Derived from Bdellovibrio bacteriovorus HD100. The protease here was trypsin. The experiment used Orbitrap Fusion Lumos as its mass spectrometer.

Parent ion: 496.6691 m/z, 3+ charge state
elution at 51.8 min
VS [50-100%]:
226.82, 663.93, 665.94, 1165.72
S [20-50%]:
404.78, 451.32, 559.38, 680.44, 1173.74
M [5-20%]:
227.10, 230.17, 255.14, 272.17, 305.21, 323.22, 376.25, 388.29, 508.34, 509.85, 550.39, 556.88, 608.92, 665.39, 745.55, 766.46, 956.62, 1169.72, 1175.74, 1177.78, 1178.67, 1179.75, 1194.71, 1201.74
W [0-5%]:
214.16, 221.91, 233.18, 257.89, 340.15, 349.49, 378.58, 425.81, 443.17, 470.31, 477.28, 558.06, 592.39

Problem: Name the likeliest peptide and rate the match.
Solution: [+304.2071]-AK[+304.2071]PIVVPR
Estimated confidence: 0.99
Could also be: nothing close

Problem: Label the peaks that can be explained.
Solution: 255.14 is y2-NH3; 272.17 is y2; 305.21 is intact tag; 376.25 is b1; 404.78 is b2++; 470.31 is y4; 509.85 is b4++; 556.88 is y7++; 559.38 is b5++; 608.92 is b6++; 680.44 is y6

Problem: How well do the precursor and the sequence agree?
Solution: theoretical_mz=496.6688; error=+0.7 ppm.

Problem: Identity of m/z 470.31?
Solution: The signal at m/z 470.31 is annotated y4: the last 4 residues (VVPR), charge 1+.